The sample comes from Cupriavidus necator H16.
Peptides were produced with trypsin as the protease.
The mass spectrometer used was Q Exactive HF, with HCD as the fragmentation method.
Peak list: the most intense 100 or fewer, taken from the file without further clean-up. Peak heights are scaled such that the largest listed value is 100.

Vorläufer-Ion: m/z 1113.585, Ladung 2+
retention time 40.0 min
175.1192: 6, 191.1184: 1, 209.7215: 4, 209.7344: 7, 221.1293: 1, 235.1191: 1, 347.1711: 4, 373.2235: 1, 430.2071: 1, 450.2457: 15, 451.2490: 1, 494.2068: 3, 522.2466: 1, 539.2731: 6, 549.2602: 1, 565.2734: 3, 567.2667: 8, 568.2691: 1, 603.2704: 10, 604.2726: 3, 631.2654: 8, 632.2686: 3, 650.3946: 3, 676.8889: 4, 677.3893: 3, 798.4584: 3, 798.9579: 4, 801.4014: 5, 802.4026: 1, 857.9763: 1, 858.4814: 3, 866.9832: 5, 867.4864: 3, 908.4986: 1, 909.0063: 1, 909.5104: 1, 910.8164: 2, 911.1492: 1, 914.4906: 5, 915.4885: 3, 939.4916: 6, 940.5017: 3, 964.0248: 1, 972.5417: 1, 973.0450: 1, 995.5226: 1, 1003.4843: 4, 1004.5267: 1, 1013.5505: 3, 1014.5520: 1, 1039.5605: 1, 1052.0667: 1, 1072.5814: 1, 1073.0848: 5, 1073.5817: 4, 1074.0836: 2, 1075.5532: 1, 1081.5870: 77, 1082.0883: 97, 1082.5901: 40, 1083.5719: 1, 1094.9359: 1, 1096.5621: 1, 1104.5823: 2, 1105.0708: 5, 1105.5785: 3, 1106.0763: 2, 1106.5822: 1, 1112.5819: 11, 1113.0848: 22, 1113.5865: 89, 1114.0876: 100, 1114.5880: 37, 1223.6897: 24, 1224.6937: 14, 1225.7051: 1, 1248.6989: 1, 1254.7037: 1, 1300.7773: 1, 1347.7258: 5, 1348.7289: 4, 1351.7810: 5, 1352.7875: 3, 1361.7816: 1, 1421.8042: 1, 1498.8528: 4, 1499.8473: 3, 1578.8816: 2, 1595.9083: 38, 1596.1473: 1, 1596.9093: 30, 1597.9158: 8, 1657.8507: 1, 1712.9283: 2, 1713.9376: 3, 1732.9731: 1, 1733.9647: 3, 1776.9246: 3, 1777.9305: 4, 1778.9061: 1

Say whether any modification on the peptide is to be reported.
Yes, it carries oxidation on M4.

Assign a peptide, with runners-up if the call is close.
AFQM[Oxidation]HPFKPLVLHVDFQR (prob. 0.99)

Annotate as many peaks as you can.
p^2 13C: 1114.0876
p-CH4SO^2 13C: 1082.0883
p^2: 1113.5865
p-CH4SO^2: 1081.5870
p-CH4SO^2 13C2: 1082.5901
y13: 1595.9083
p^2 13C2: 1114.5880
y13 13C: 1596.9093
y10: 1223.6897
y3: 450.2457
y10 13C: 1224.6937
a5: 603.2704
b5: 631.2654
b5-CH4SO: 567.2667
y13 13C2: 1597.9158
y1: 175.1192
p-NH3^2: 1105.0708
y11: 1351.7810
y7: 914.4906
y14^2: 866.9832
y6: 801.4014
b8: 1003.4843
y12: 1498.8528
b15 13C: 1777.9305
b3: 347.1711
y13^2 13C: 798.9579
y4: 565.2734
b15: 1776.9246
b4: 494.2068
y13^2: 798.4584
a5 13C: 604.2726
p-NH3^2 13C: 1105.5785
y11 13C: 1352.7875
y14^2 13C: 867.4864
y12 13C: 1499.8473
y14-NH3^2: 858.4814
y8: 1013.5505
y7 13C: 915.4885
b15-CH4SO 13C: 1713.9376
y14 13C: 1733.9647
b5 13C: 632.2686
p-NH3^2 13C2: 1106.0763
p-H2O^2: 1104.5823
y13-NH3: 1578.8816
b15-CH4SO: 1712.9283
y10 13C2: 1225.7051
y14: 1732.9731
b4-CH4SO: 430.2071
internal PFK: 373.2235
b12-CH4SO: 1361.7816
p-NH3^2 13C3: 1106.5822
internal HP: 235.1191
b5-CH4SO 13C: 568.2691
y16^2: 1004.5267
y6 13C: 802.4026
y8 13C: 1014.5520
y3 13C: 451.2490
y14-H2O^2: 857.9763
a2: 191.1184

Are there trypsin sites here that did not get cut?
Zero.